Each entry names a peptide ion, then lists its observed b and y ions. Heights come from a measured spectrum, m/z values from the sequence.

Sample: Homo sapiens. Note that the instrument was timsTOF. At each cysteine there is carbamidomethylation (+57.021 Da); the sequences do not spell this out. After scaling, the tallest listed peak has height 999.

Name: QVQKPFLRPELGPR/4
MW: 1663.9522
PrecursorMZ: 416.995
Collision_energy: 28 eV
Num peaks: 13
272.17 382 y2
329.19 469 y3
334.69 282 y6++
364.71 565 b6++
412.74 434 y7++
442.28 374 y4
469.28 625 y8++
542.82 999 y9++
571.32 261 y5
591.34 591 y10++
655.39 278 y11++
668.37 343 y6
719.42 274 y12++

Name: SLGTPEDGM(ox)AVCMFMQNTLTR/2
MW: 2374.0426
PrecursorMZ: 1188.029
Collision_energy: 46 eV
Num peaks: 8
490.30 330 y4
585.29 236 b6
604.34 999 y5
700.31 708 b7
732.40 621 y6
1010.51 165 y8
1141.55 228 y9
1675.74 385 y14

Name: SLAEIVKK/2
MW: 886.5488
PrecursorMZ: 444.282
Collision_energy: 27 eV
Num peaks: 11
272.16 182 b3
275.21 284 y2
374.28 423 y3
401.20 260 b4
487.36 277 y4
514.29 275 b5
613.36 75 b6
616.40 729 y5
687.44 999 y6
741.45 151 b7
800.52 168 y7